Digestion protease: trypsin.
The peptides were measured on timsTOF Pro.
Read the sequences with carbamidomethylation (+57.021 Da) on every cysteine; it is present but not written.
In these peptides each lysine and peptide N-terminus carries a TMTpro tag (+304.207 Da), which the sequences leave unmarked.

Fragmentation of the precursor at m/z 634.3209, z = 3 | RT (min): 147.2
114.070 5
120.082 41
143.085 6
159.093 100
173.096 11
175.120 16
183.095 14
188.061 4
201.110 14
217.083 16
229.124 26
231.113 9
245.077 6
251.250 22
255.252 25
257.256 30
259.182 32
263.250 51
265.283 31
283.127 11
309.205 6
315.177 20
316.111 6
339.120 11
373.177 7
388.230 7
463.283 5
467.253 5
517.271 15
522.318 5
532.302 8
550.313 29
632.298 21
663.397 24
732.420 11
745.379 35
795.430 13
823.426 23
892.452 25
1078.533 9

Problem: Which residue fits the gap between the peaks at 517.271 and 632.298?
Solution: The separation is 115.027, consistent with aspartate (D) at residue mass 115.027.

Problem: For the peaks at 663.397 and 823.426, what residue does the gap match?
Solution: The difference is 160.029, which corresponds to cysteine (C) with carbamidomethylation, residue mass 160.031.

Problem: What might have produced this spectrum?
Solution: TGSLCWFLDEAAAR
Probability correct: 0.99

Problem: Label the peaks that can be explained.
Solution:
120.08	immonium F
159.09	immonium W
175.12	y1
217.08	DE-CO internal
245.08	DE internal
316.11	DEA internal
388.23	y4
463.28	b2
517.27	y5
522.32	a3
532.30	b3-H2O
550.31	b3
632.30	y6
663.40	b4
745.38	y7
795.43	a5
823.43	b5
892.45	y8
1078.53	y9

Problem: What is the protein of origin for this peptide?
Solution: 6-phosphogluconolactonase (Pgls, A0A3L7IEA9), residues 232 to 245; the same sequence is also encoded elsewhere (other genes: 1).